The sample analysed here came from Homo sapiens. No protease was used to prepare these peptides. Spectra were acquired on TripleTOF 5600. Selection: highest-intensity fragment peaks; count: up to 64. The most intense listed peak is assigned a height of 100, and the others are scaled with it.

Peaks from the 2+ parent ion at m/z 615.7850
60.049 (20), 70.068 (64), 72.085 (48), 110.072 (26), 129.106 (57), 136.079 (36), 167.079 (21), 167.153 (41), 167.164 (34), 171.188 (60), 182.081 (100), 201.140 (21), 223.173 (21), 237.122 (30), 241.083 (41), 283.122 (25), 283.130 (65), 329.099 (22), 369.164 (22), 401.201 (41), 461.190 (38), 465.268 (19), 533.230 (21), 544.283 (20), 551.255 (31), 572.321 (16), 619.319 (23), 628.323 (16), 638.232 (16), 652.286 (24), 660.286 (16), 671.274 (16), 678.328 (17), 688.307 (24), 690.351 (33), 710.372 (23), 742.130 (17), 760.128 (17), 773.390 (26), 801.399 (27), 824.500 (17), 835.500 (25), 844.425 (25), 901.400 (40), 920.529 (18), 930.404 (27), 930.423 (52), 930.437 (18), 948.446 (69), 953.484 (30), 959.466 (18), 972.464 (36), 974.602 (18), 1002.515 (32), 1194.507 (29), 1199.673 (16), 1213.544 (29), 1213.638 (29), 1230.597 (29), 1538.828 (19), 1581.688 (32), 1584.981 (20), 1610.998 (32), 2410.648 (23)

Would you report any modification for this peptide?
No.

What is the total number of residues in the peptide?
The peptide has 10 residues.

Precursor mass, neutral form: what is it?
Take the m/z, subtract 1.00728, multiply what remains by 2, and you get 1229.555 Da.

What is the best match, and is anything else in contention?
EEAGRYLETY
Estimated confidence: secure, 99%
Not ruled out: none close

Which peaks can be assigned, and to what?
y1 (182.081), b2-H2O (241.083), y2 (283.130), b7-H2O^2 (401.201), y9^2 (551.255), y5 (688.307), b7-H2O (801.399), y6 (844.425), b8-H2O (930.437), b8 (948.446), y8 (972.464)

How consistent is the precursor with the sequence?
-0.8 ppm, based on a calculated m/z of 615.7855.

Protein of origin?
DNA excision repair protein ERCC-1 (ERCC1, P07992), residues 203 to 212.